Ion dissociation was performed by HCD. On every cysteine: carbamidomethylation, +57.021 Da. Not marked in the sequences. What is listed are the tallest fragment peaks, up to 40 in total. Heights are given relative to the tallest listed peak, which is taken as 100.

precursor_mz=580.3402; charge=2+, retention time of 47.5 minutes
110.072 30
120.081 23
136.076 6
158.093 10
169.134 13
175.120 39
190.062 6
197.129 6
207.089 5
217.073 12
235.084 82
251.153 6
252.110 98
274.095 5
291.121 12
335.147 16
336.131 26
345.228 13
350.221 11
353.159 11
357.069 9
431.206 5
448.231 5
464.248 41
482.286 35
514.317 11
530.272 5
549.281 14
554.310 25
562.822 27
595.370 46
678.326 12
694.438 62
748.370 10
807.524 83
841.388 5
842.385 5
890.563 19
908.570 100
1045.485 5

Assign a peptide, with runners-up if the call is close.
{"NHTLVLHVAR": "very strong, 99%"}

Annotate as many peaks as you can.
110.072 imm(H), 158.093 y1-NH3, 175.120 y1, 235.084 b2-NH3, 251.153 int(LH), 252.110 b2, 335.147 b3-H2O, 336.131 b3-NH3, 345.228 y3, 350.221 int(VLH), 353.159 b3, 448.231 b4-H2O, 482.286 y4, 514.317 y9-H2O++, 595.370 y5, 694.438 y6, 807.524 y7, 890.563 y8-H2O, 908.570 y8

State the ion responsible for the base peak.
Ion y8 is the peak at m/z 908.570: the last 8 residues (TLVLHVAR), charge 1+.